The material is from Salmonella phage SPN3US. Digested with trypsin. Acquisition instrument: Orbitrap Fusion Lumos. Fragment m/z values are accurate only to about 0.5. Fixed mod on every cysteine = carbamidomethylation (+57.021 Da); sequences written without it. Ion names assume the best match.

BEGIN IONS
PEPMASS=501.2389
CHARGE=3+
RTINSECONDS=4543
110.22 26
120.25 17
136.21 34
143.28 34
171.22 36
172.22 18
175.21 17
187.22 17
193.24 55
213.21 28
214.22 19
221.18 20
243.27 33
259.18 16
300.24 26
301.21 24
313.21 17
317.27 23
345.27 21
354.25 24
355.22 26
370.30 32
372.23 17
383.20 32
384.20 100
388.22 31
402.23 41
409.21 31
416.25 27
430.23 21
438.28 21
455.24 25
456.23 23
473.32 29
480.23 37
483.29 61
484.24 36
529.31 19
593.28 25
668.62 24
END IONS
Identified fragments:
| m/z | ion |
|---|---|
| 175.21 | y1 |
| 409.21 | y3 |
| 480.23 | y4 |
| 593.28 | y5 |
| 221.18 | b2 |
| 317.27 | b6²⁺ |
| 455.24 | b8²⁺ |
| 193.24 | a2 |
| 136.21 | Y immonium |
Hits: {"GYIEGLEM[Oxidation]LASM[Oxidation]R": 0.99}
Modified residues: oxidation on M8 and oxidation on M12
Formula: C63H104N16O22S2
Precursor error: -0.3 ppm
Matched intensity: 23%
Cleavages seen: 6 of 12
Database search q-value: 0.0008